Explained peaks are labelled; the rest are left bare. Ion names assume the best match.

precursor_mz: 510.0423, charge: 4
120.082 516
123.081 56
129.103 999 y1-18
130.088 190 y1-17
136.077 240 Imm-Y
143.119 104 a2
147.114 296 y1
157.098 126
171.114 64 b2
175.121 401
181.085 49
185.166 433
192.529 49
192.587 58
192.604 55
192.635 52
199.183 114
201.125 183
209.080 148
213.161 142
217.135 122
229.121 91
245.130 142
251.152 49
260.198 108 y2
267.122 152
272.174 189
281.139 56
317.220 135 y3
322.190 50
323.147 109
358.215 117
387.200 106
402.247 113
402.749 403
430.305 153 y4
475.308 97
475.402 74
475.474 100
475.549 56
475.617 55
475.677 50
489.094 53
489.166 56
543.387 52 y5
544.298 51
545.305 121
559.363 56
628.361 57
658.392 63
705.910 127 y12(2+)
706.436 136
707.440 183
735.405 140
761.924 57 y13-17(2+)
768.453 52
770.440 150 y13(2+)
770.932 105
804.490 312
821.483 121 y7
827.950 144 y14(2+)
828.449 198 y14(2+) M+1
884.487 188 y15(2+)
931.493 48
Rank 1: IGVLDEGKM[Dioxidation]KLDYILGLK
Assignment confidence: 85%
Modifications: dioxidation on M9
Formula: C92H157N21O28S
Precursor error: +8.5 ppm
Intensity explained: 36%
Bonds covered: 11 of 17
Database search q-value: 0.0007
From protein: Small ribosomal subunit protein uS4 (RPS9, P46781)
Measured neutral mass: 2036.140 Da

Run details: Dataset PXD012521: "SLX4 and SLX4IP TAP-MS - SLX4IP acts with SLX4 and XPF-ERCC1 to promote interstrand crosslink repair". The sample material stems from Homo sapiens. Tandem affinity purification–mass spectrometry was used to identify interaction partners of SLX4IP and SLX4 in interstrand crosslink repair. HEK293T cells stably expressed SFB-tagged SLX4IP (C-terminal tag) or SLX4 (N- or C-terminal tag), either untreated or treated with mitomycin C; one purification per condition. Recorded for this sample: strain: HEK293T; material: cells; genotype: stable expression of C-terminal SFB-tagged SLX4IP; treatment: untreated; extract: tandem affinity purification (streptavidin and S-protein beads). The protein sample was treated with trypsin for digestion. For these measurements the instrument was Q Exactive and fragmentation was done by HCD.